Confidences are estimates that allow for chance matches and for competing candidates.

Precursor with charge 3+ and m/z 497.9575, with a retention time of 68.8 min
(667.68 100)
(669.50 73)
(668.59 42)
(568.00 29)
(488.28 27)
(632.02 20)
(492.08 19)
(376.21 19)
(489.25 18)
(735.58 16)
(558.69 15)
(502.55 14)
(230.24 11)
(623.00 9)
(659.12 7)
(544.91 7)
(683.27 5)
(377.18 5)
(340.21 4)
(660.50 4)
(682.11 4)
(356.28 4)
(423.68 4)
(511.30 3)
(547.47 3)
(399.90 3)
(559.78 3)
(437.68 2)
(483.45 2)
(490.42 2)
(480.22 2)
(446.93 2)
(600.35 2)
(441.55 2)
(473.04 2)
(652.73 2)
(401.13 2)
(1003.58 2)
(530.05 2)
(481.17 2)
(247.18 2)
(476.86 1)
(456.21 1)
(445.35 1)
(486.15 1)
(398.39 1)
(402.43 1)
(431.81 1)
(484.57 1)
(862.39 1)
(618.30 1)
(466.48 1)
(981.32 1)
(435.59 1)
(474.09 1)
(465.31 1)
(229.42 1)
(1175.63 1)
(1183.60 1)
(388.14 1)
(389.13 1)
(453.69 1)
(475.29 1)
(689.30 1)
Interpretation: (+229.16)-FGLFSAEIK(+229.16) with a sodium ion in place of a proton (+21.982 Da) (unlocalised), toss-up, 40%
Precursor neutral mass: 1490.851 Da
Annotation: 492.08 (precursor-H2O 3+) | 376.21 (y1) | 558.69 (b8 2+ or y8 2+) | 502.55 (b7 2+) | 356.28 (y4 2+) | 547.47 (b3) | 399.90 (y5 2+)

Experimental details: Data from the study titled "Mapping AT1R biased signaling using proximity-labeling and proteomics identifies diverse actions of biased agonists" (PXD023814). Sample from Homo sapiens. Conditions of this sample: material: cells (streptavidin-enriched proximity-labeled proteins); genotype: doxycycline-inducible AT1R-APEX overexpression; extract: biotin-streptavidin enrichment; method: TMT multiplexed labeling, Orbitrap. The digestion used trypsin. For these spectra the fragmentation method was CID. Low-resolution MS/MS; allow 0.5 m/z on fragment masses.